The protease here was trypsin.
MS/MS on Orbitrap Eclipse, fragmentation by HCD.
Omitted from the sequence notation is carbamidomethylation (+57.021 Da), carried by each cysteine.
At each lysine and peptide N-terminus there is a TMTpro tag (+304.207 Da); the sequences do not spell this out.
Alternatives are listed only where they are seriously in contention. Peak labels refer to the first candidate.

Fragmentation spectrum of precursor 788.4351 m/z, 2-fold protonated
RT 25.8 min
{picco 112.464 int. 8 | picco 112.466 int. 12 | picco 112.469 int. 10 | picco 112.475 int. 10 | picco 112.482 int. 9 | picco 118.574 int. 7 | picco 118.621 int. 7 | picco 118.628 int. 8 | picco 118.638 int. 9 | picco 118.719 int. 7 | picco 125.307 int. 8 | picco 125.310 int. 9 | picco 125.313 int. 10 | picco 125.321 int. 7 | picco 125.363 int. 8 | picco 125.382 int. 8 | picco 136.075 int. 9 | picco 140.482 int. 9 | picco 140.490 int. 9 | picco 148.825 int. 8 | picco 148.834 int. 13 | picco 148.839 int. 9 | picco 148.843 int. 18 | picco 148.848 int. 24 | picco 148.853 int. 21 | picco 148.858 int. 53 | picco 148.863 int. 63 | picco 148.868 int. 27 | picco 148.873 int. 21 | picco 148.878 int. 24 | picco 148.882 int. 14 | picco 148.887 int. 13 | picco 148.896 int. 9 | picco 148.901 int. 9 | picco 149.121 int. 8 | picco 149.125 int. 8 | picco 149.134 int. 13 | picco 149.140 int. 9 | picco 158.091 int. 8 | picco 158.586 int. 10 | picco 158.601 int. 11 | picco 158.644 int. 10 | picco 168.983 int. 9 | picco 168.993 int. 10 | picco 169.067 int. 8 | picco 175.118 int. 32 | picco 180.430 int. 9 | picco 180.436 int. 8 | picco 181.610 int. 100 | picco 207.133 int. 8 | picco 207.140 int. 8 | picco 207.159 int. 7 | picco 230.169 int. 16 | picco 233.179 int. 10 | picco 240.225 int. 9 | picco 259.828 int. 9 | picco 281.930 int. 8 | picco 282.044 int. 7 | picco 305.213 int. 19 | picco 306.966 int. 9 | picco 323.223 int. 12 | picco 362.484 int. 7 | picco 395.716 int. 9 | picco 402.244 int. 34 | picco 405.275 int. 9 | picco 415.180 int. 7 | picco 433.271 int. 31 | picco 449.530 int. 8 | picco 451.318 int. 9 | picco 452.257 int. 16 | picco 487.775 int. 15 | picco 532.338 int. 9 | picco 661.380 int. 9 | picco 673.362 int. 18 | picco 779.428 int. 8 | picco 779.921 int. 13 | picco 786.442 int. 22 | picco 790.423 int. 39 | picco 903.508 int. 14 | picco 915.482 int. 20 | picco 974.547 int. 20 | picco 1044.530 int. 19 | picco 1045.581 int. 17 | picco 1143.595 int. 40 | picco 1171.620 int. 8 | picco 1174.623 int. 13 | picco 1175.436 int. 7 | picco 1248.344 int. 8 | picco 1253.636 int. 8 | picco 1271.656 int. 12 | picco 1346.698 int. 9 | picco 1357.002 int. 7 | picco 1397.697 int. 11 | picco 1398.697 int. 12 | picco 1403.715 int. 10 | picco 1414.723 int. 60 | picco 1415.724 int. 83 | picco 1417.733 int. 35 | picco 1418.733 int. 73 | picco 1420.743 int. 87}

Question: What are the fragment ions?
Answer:
y(1)-NH3+	158.091
y(1)+	175.118
whole tag	305.213
y(3)+	402.244
a(1)+	405.275
b(1)+	433.271
b(2)+	532.338
b(3)+	661.380
y(6)+	673.362
precursor-H2O++	779.428
precursor-NH3++	779.921
y(7)+	786.442
b(4)+	790.423
b(5)+	903.508
y(8)+	915.482
b(6)+	974.547
y(9)+	1044.530
b(7)+	1045.581
y(10)+	1143.595
b(8)+	1174.623

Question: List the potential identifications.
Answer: QVEELAAEVQR (confident, 99%)

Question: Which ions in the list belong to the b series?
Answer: b1, b2, b3, b4, b5, b6, b7 and b8.

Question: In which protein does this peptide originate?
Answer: Protein HEXIM2 (HEXIM2, Q96MH2), residues 248 to 258.

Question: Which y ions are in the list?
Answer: y1, y3, y6, y7, y8, y9 and y10.

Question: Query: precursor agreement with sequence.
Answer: The calculated m/z comes out at 788.4367, for an error of -2.0 ppm.